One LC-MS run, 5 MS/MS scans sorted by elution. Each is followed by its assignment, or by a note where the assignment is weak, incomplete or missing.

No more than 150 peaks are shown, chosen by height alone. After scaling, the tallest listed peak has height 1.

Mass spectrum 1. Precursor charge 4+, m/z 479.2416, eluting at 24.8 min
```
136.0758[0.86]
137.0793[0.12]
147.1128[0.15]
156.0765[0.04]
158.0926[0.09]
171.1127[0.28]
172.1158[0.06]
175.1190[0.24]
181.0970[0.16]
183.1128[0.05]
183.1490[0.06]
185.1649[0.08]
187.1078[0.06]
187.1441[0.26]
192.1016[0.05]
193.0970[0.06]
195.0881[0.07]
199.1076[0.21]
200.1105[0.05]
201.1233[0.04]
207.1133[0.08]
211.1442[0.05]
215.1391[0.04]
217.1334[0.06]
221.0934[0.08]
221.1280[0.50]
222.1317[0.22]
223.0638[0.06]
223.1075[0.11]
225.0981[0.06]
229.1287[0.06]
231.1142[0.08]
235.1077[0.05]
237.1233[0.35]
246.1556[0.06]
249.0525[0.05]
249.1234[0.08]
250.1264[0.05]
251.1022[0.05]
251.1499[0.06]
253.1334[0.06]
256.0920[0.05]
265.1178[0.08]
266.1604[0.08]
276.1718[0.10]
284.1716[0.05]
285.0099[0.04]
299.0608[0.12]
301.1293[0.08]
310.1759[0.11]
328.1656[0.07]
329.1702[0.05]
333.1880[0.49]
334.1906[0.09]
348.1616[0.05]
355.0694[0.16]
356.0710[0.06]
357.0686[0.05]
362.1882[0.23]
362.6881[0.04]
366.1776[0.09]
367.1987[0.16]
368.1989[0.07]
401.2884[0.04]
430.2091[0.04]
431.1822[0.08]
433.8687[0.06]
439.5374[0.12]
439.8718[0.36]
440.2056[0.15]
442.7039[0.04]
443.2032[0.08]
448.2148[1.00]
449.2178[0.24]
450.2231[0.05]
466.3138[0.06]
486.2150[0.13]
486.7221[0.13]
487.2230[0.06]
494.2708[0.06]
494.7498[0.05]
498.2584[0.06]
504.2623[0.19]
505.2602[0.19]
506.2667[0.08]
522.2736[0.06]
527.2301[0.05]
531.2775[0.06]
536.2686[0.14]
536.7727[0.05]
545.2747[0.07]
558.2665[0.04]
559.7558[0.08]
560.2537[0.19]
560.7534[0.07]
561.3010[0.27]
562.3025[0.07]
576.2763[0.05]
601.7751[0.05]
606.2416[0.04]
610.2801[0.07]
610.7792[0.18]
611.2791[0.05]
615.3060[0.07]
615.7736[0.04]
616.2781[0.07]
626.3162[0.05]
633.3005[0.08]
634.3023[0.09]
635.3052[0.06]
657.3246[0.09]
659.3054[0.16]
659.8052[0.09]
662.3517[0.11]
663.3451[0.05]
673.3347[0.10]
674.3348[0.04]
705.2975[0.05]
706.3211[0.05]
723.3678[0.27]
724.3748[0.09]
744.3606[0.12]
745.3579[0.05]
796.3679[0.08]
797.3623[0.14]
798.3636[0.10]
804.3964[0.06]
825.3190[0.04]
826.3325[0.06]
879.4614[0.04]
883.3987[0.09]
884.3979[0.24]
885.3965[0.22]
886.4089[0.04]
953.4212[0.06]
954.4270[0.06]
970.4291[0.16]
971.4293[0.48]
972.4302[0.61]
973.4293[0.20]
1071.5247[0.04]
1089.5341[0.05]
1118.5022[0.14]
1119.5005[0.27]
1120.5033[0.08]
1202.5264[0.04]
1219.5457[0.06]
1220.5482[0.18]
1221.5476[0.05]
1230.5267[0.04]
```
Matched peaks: 175.1190 (y1), 246.1556 (y2), 333.1880 (y3), 448.2148 (y4), 561.3010 (y5), 662.3517 (y6), 366.1776 (b3), 494.2708 (b4), 494.7498 (b8++), 1089.5341 (b9), 545.2747 (b9++), 158.0926 (y1-NH3), 229.1287 (y2-NH3), 430.2091 (y4-H2O), 431.1822 (y4-NH3), 348.1616 (b3-H2O), 1071.5247 (b9-H2O), 536.2686 (b9-H2O++), 201.1233 (a2), 136.0758 (imm. Y), 137.0793 (imm. Y iso1), 334.1906 (y3 iso1), 449.2178 (y4 iso1), 450.2231 (y4 iso2), 536.7727 (b9-H2O++ iso1), 562.3025 (y5 iso1)
Best hit: LN[Deamidated]HKPFSYTYTIDSAR
Confidence in the match: 95%
Other contenders: none
Protein's organism: Drosophila melanogaster | Measured neutral mass: 1912.937 Da

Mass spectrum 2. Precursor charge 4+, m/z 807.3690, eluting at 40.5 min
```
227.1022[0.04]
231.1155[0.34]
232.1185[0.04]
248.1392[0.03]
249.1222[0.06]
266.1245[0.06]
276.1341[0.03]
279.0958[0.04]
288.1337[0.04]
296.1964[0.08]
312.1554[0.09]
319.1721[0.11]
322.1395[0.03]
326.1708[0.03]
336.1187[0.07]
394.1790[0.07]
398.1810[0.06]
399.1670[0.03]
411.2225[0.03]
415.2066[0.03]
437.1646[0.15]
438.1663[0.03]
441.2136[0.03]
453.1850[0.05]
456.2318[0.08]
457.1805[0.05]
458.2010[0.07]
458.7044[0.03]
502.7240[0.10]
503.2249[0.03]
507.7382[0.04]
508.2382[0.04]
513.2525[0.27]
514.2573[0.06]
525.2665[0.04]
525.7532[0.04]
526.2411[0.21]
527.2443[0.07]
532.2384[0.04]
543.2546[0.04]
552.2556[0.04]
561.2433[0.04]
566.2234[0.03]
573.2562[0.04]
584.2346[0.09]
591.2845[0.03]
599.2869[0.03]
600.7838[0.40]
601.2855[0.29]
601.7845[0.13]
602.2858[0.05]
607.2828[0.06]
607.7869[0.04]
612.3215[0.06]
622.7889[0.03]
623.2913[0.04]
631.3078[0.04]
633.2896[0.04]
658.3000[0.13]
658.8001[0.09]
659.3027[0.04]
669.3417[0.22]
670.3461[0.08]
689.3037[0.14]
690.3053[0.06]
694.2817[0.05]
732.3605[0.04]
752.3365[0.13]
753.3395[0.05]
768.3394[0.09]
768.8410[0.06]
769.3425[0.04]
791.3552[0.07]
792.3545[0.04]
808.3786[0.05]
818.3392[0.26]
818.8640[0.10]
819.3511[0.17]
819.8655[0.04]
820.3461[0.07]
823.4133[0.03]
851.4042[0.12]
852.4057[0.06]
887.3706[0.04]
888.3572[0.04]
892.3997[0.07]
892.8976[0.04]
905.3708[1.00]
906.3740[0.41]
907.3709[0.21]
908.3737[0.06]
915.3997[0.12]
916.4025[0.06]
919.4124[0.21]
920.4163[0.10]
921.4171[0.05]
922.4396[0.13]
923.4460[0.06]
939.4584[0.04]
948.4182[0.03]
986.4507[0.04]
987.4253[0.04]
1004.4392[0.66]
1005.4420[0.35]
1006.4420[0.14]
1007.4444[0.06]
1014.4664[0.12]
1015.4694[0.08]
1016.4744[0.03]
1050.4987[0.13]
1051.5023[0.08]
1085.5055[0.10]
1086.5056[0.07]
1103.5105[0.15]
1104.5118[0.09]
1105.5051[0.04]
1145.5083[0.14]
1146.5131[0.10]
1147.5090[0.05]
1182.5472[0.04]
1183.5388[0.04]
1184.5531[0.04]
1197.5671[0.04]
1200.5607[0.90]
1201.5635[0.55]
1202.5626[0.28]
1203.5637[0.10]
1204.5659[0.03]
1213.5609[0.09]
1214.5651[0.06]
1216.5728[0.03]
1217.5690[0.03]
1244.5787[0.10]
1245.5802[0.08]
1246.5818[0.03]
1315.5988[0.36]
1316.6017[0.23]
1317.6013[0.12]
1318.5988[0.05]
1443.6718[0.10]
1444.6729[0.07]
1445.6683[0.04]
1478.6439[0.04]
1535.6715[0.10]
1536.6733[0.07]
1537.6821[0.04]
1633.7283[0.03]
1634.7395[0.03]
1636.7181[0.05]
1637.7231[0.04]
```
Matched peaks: 319.1721 (y3), 456.2318 (y4), 513.2525 (y5), 612.3215 (y6), 669.3417 (y7), 818.3392 (y8), 905.3708 (y9), 453.1850 (y9++), 1004.4392 (y10), 502.7240 (y10++), 1103.5105 (y11), 552.2556 (y11++), 1200.5607 (y12), 600.7838 (y12++), 1478.6439 (y14), 1535.6715 (y15), 768.3394 (y15++), 1636.7181 (y16), 818.8640 (y16++), 892.3997 (y17++), 231.1155 (b2), 394.1790 (b3), 791.3552 (b6), 919.4124 (b7), 1145.5083 (b9), 573.2562 (b9++), 1244.5787 (b10), 622.7889 (b10++), 1443.6718 (b12), 326.1708 (y7-H2O++), 1085.5055 (y11-H2O), 543.2546 (y11-H2O++), 1182.5472 (y12-H2O), 1216.5728 (a10), 227.1022 (internal PE), 248.1392 (internal QF-CO), 249.1222 (internal FT), 266.1245 (internal HQ), 276.1341 (internal QF), 279.0958 (internal YD), 296.1964 (internal PVV), 312.1554 (internal DPV), 322.1395 (internal TGY), 336.1187 (internal GYD), 398.1810 (internal PYH), 411.2225 (internal DPVV), 437.1646 (internal TGYD), 525.2665 (internal PEVAQ), 526.2411 (internal PYHQ), 561.2433 (internal YPYH), 623.2913 (internal PYHQP), 752.3365 (internal PYHQPE), 232.1185 (b2 iso1), 438.1663 (internal TGYD iso1), 503.2249 (y10++ iso1), 514.2573 (y5 iso1), 527.2443 (internal PYHQ iso1), 601.2855 (y12++ iso1), 601.7845 (y12++ iso2), 602.2858 (y12++ iso3), 670.3461 (y7 iso1), 753.3395 (internal PYHQPE iso1), 768.8410 (y15++ iso1), 769.3425 (y15++ iso2), 792.3545 (b6 iso1), 892.8976 (y17++ iso1), 906.3740 (y9 iso1), 907.3709 (y9 iso2), 908.3737 (y9 iso3), 920.4163 (b7 iso1), 921.4171 (b7 iso2), 1005.4420 (y10 iso1), 1006.4420 (y10 iso2), 1007.4444 (y10 iso3), 1086.5056 (y11-H2O iso1), 1104.5118 (y11 iso1), 1146.5131 (b9 iso1), 1147.5090 (b9 iso2), 1201.5635 (y12 iso1), 1202.5626 (y12 iso2), 1203.5637 (y12 iso3), 1217.5690 (a10 iso1), 1245.5802 (b10 iso1), 1246.5818 (b10 iso2), 1444.6729 (b12 iso1), 1445.6683 (b12 iso2), 1536.6733 (y15 iso1), 1537.6821 (y15 iso2), 1637.7231 (y16 iso1)
Best hit: MVYPYHQPEVAQFTGYDPVVSC[+45.9877]GVGHGSR
Confidence in the match: 90%
Other contenders: none
Protein's organism: Drosophila melanogaster | Measured neutral mass: 3225.447 Da

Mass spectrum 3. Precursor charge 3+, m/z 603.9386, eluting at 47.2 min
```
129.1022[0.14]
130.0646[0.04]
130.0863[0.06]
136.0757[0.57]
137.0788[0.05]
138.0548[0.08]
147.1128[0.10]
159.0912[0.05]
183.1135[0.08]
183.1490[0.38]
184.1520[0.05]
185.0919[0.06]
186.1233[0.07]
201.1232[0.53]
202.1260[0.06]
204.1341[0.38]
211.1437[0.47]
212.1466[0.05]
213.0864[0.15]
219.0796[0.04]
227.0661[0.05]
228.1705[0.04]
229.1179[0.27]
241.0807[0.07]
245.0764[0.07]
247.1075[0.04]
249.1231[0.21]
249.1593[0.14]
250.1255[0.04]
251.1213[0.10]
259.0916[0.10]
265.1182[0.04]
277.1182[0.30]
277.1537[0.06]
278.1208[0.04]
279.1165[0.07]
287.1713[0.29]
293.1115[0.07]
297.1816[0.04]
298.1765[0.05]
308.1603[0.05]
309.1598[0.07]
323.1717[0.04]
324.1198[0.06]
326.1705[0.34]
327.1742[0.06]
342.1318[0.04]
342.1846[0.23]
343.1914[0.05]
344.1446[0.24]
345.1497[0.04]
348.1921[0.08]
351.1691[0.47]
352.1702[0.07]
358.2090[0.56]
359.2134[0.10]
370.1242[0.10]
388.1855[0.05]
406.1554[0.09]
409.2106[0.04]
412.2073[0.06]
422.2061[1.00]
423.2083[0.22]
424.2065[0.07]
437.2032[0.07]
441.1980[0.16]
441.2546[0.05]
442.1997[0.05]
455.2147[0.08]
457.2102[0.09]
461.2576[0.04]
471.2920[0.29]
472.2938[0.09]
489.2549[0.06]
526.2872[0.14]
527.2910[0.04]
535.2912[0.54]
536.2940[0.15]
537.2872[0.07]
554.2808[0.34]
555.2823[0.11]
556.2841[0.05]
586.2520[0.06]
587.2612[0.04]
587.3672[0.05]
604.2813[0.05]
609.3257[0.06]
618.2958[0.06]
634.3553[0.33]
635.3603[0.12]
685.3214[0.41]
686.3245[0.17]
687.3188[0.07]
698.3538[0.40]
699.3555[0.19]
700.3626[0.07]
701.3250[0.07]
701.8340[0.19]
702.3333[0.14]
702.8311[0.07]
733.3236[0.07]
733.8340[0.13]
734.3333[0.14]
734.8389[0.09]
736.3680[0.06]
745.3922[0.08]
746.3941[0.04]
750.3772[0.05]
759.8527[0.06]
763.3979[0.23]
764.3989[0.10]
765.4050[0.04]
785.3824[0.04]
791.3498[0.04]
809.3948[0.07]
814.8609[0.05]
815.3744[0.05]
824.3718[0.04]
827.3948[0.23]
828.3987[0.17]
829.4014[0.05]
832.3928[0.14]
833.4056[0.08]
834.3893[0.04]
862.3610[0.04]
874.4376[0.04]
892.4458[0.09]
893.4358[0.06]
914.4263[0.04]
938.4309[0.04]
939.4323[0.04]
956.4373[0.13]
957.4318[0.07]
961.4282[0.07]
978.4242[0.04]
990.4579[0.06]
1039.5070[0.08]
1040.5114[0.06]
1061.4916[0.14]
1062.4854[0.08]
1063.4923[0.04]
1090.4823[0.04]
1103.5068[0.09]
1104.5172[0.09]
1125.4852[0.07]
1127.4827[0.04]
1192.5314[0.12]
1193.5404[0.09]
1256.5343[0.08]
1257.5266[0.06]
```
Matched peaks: 147.1128 (y1), 204.1341 (y2), 351.1691 (y3), 422.2061 (y4), 535.2912 (y5), 698.3538 (y6), 978.4242 (y8), 1125.4852 (y9), 1256.5343 (y10), 733.8340 (y12++), 791.3498 (y13++), 229.1179 (b2), 344.1446 (b3), 441.1980 (b4), 554.2808 (b5), 685.3214 (b6), 832.3928 (b7), 961.4282 (b8), 129.1022 (y1-H2O), 130.0863 (y1-NH3), 186.1233 (y2-H2O), 287.1713 (y3-CH4SO), 358.2090 (y4-CH4SO), 471.2920 (y5-CH4SO), 634.3553 (y6-CH4SO), 785.3824 (y7-CH4SO), 914.4263 (y8-CH4SO), 1061.4916 (y9-CH4SO), 1192.5314 (y10-CH4SO), 701.8340 (y12-CH4SO++), 201.1232 (a2), 526.2872 (a5), 183.1490 (internal PL-CO), 185.0919 (internal DP-CO), 211.1437 (internal PL), 213.0864 (internal DP), 219.0796 (internal AM[Oxidation]), 227.0661 (internal ED-H2O), 245.0764 (internal ED), 249.1231 (internal FE-CO), 249.1593 (internal YI-CO), 251.1213 (internal MF-CO), 277.1182 (internal FE), 277.1537 (internal YI), 279.1165 (internal MF), 324.1198 (internal EDP-H2O), 326.1705 (internal DPL), 342.1318 (internal EDP), 342.1846 (internal PLM), 348.1921 (internal YIA), 455.2147 (internal EDPL), 457.2102 (internal DPLM), 489.2549 (internal PLMF), 618.2958 (internal PLMFE), 136.0757 (imm. Y), 137.0788 (imm. Y iso1), 184.1520 (internal PL-CO iso1), 202.1260 (a2 iso1), 212.1466 (internal PL iso1), 250.1255 (internal FE-CO iso1), 278.1208 (internal FE iso1), 327.1742 (internal DPL iso1), 343.1914 (internal PLM iso1), 345.1497 (b3 iso1), 352.1702 (y3 iso1), 359.2134 (y4-CH4SO iso1), 423.2083 (y4 iso1), 442.1997 (b4 iso1), 472.2938 (y5-CH4SO iso1), 527.2910 (a5 iso1), 536.2940 (y5 iso1), 555.2823 (b5 iso1), 556.2841 (b5 iso2), 635.3603 (y6-CH4SO iso1), 686.3245 (b6 iso1), 699.3555 (y6 iso1), 700.3626 (y6 iso2), 702.3333 (y12-CH4SO++ iso1), 702.8311 (y12-CH4SO++ iso2), 734.3333 (y12++ iso1), 734.8389 (y12++ iso2), 1193.5404 (y10-CH4SO iso1), 1257.5266 (y10 iso1)
Best hit: VEDPLMFEEYIAM[Oxidation]GK + a sodium ion in place of a proton (+21.982 Da) (site open)
Confidence in the match: 90%
Other contenders: none
Protein's organism: Drosophila melanogaster | Measured neutral mass: 1808.794 Da

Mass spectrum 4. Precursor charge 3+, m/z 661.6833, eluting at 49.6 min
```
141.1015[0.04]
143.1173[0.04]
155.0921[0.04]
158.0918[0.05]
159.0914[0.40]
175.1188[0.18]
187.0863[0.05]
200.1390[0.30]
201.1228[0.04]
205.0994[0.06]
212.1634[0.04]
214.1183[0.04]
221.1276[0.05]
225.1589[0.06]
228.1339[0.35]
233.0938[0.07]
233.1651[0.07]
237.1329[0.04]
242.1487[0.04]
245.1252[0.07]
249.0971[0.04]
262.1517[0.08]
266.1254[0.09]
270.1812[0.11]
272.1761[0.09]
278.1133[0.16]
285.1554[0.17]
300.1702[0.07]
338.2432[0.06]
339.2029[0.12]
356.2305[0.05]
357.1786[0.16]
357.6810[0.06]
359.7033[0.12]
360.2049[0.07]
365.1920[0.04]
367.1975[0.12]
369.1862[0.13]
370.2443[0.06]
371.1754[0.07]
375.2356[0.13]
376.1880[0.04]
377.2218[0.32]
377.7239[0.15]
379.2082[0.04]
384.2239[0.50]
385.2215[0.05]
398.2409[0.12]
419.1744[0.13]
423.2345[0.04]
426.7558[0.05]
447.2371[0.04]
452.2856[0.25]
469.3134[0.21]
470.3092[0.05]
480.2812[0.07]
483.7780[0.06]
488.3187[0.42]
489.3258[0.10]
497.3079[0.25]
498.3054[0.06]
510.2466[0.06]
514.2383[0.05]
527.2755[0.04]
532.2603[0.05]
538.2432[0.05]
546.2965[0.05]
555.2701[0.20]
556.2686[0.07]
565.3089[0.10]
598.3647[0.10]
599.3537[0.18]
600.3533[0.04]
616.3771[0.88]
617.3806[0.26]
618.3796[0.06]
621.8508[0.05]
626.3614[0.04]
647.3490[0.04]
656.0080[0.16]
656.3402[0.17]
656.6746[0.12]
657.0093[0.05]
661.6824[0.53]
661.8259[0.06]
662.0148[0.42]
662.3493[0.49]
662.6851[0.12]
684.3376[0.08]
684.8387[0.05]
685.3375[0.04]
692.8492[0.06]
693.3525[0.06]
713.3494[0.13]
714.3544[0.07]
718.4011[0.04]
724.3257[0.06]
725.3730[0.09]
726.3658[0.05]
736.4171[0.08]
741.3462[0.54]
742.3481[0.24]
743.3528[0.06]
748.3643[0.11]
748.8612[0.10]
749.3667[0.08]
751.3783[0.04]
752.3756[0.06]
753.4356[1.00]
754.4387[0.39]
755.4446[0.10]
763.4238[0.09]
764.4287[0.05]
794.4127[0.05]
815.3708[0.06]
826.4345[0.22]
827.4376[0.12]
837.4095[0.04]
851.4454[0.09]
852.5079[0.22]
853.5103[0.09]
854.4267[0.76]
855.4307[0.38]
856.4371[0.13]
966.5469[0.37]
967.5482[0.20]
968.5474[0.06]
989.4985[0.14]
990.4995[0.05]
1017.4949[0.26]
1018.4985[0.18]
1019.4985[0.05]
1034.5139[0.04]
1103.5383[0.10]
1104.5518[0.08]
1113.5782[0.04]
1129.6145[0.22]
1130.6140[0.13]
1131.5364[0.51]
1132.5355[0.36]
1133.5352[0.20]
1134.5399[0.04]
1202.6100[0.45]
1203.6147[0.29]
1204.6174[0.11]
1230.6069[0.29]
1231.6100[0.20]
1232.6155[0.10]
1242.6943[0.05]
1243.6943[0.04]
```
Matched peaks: 175.1188 (y1), 262.1517 (y2), 375.2356 (y3), 488.3187 (y4), 616.3771 (y5), 753.4356 (y6), 377.2218 (y6++), 852.5079 (y7), 426.7558 (y7++), 966.5469 (y8), 483.7780 (y8++), 1129.6145 (y9), 565.3089 (y9++), 1242.6943 (y10), 621.8508 (y10++), 369.1862 (b3), 555.2701 (b4), 741.3462 (b5), 371.1754 (b5++), 854.4267 (b6), 1017.4949 (b7), 1131.5364 (b8), 1230.6069 (b9), 684.3376 (b10++), 748.3643 (b11++), 158.0918 (y1-NH3), 245.1252 (y2-NH3), 470.3092 (y4-H2O), 598.3647 (y5-H2O), 599.3537 (y5-NH3), 538.2432 (b4-NH3), 724.3257 (b5-NH3), 837.4095 (b6-NH3), 527.2755 (a4), 713.3494 (a5), 826.4345 (a6), 989.4985 (a7), 1103.5383 (a8), 1202.6100 (a9), 656.0080 (p-NH3+++), 661.6824 (p+++), 201.1228 (internal LS), 214.1183 (internal NV), 237.1329 (internal VH), 242.1487 (internal QL), 266.1254 (internal HQ), 272.1761 (internal WL-CO), 278.1133 (internal YN), 300.1702 (internal WL), 365.1920 (internal VHQ), 379.2082 (internal HQL), 514.2383 (internal YNVH), 159.0914 (imm. W), 377.7239 (y6++ iso1), 489.3258 (y4 iso1), 556.2686 (b4 iso1), 600.3533 (y5-NH3 iso1), 617.3806 (y5 iso1), 618.3796 (y5 iso2), 656.3402 (p-NH3+++ iso1), 656.6746 (p-NH3+++ iso2), 657.0093 (p-NH3+++ iso3), 662.0148 (p+++ iso1), 662.3493 (p+++ iso2), 662.6851 (p+++ iso3), 684.8387 (b10++ iso1), 685.3375 (b10++ iso2), 714.3544 (a5 iso1), 742.3481 (b5 iso1), 743.3528 (b5 iso2), 748.8612 (b11++ iso1), 749.3667 (b11++ iso2), 754.4387 (y6 iso1), 755.4446 (y6 iso2), 827.4376 (a6 iso1), 853.5103 (y7 iso1), 855.4307 (b6 iso1), 856.4371 (b6 iso2), 967.5482 (y8 iso1), 968.5474 (y8 iso2), 990.4995 (a7 iso1), 1018.4985 (b7 iso1), 1019.4985 (b7 iso2), 1130.6140 (y9 iso1), 1132.5355 (b8 iso1), 1133.5352 (b8 iso2), 1134.5399 (b8 iso3), 1203.6147 (a9 iso1), 1204.6174 (a9 iso2), 1231.6100 (b9 iso1), 1232.6155 (b9 iso2), 1243.6943 (y10 iso1)
Best hit: [Delta:H(2)C(2)]-RGEWWLYNVHQLLSR
Confidence in the match: 70%
Other contenders: other (30%)
Measured neutral mass: 1982.028 Da

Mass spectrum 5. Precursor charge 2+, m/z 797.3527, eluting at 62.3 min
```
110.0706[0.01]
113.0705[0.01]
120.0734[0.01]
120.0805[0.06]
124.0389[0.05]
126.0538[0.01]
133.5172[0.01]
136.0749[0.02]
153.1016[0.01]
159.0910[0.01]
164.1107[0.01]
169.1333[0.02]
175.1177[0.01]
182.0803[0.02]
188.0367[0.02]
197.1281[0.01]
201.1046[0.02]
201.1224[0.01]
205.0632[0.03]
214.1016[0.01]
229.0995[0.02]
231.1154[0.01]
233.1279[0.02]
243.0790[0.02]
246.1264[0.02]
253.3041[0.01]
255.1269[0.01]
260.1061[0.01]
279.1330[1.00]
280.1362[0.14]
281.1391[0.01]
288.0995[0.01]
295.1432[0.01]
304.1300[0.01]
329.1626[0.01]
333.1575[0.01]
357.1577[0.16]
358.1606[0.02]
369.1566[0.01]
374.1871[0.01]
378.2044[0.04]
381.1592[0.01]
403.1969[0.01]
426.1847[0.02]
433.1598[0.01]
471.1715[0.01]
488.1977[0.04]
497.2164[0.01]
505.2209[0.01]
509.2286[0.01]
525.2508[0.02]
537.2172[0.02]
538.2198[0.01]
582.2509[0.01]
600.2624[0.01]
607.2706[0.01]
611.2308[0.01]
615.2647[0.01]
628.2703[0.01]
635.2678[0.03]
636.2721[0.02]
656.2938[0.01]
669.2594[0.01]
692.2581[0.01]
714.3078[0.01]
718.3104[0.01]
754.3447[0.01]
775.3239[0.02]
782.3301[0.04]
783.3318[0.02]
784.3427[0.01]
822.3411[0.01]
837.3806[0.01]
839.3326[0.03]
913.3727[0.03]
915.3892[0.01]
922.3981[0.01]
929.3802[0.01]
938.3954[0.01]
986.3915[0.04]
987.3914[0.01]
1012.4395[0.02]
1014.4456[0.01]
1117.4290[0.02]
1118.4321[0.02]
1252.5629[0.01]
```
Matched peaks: 182.0803 (y1), 279.1330 (y2), 378.2044 (y3), 205.0632 (b2), 433.1598 (b4), 692.2581 (b6), 839.3326 (b7), 986.3915 (b8), 1117.4290 (b9), 369.1566 (b4-CH4SO), 497.2164 (b5-CH4SO), 775.3239 (b7-CH4SO), 922.3981 (b8-CH4SO), 169.1333 (internal VP-CO), 197.1281 (internal VP), 201.1046 (internal PM-CO), 229.0995 (internal PM), 231.1154 (internal MV), 260.1061 (internal MQ), 295.1432 (internal FF), 357.1577 (internal PMQ), 426.1847 (internal MFF), 488.1977 (internal PMQM), 525.2508 (internal FFMV), 635.2678 (internal PMQMF), 782.3301 (internal PMQMFF), 120.0805 (imm. F), 136.0749 (imm. Y), 280.1362 (y2 iso1), 281.1391 (y2 iso2), 358.1606 (internal PMQ iso1), 636.2721 (internal PMQMF iso1), 783.3318 (internal PMQMFF iso1), 987.3914 (b8 iso1), 1118.4321 (b9 iso1)
Best hit: GM[Oxidation]PMQMFFMVVPY
Confidence in the match: 90%
Other contenders: GMPM[Oxidation]QMFFMVVPY (5%)
Positional isomers that this scan does not fully resolve.
Measured neutral mass: 1592.691 Da

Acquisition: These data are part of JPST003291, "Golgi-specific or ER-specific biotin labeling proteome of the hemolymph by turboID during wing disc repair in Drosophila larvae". The sample was prepared from Drosophila melanogaster. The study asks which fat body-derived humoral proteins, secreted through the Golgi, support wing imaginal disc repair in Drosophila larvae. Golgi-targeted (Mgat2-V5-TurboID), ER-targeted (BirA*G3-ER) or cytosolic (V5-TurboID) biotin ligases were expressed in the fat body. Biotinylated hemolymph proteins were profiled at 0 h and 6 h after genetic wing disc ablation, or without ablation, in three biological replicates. Experimental condition: material: larval hemolymph; genotype: fat body Mgat2-V5-TurboID (Golgi-targeted); treatment: wing disc ablation. Proteolysis: trypsin. Fragmentation was carried out by HCD, with Q Exactive as the instrument.